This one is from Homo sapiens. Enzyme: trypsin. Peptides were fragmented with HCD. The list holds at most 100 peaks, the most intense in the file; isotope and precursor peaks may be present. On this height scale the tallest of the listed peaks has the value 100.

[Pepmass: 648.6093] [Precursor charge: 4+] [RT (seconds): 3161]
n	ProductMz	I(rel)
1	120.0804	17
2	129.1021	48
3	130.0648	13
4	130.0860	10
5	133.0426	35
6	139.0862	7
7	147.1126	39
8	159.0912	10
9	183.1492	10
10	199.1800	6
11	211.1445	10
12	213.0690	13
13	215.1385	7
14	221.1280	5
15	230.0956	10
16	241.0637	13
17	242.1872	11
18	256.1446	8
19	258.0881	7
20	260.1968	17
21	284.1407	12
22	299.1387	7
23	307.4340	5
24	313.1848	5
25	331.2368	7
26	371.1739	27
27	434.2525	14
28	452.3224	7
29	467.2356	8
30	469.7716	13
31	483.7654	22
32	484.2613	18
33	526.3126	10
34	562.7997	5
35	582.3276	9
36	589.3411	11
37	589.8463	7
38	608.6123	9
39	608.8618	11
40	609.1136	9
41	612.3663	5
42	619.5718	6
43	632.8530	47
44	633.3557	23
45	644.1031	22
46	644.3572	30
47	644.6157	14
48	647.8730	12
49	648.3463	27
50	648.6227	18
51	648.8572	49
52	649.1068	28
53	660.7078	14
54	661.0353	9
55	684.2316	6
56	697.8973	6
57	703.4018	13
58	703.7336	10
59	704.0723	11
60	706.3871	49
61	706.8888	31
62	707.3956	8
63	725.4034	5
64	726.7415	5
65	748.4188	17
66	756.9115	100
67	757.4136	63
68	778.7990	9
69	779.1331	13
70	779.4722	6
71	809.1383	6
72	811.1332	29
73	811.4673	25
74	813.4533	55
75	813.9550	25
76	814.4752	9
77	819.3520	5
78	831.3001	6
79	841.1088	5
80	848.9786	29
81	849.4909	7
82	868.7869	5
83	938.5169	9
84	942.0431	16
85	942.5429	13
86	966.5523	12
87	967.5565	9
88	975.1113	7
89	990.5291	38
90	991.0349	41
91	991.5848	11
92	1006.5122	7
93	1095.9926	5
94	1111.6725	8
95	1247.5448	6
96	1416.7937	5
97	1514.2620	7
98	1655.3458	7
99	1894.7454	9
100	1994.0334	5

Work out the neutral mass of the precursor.
2590.408 Da, obtained as 4 × (m/z − 1.00728).

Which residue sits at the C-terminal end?
Lysine, written K.

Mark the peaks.
y1+: 147.1126
y2+: 260.1968
y3+: 331.2368
y11++: 589.3411
y12++: 632.8530
y13++: 706.3871
y14++: 756.9115
y15++: 813.4533
y16++: 848.9786
y18++: 990.5291
y18+++: 660.7078
y19+++: 703.4018
y22+++: 811.1332
b2+: 258.0881
b3+: 371.1739
b4+: 484.2613
b8++: 483.7654
b19+++: 725.4034
y1-H2O+: 129.1021
y1-NH3+: 130.0860
y2-H2O+: 242.1872
b10-NH3++: 582.3276
a1+: 133.0426
a2+: 230.0956
prec-H2O++++: 644.1031
prec-NH3++++: 644.3572
internal PL-CO: 183.1492
internal PL: 211.1445
internal LT: 215.1385
internal PW-CO: 256.1446
internal PW: 284.1407
internal ALQ: 313.1848
internal PLLK: 452.3224
F immonium: 120.0804
W immonium: 159.0912
y11++ 13C: 589.8463
y12++ 13C: 633.3557
y19+++ 13C: 703.7336
y19+++ 13C2: 704.0723
y13++ 13C: 706.8888
y13++ 13C2: 707.3956
y14++ 13C: 757.4136
y22+++ 13C: 811.4673
y15++ 13C: 813.9550
y18++ 13C: 991.0349

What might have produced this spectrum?
#1 C[Carbamidomethyl]PLLKPWALTFSYGRALQASALK [99%]

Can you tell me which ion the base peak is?
m/z 756.9115 is y14++: the last 14 residues (TFSYGRALQASALK), charge 2+.

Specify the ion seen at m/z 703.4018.
m/z 703.4018 is labelled y19+++, which refers to the last 19 residues (KPWALTFSYGRALQASALK), charge 3+.

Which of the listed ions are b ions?
b2, b3, b4, b8 and b19.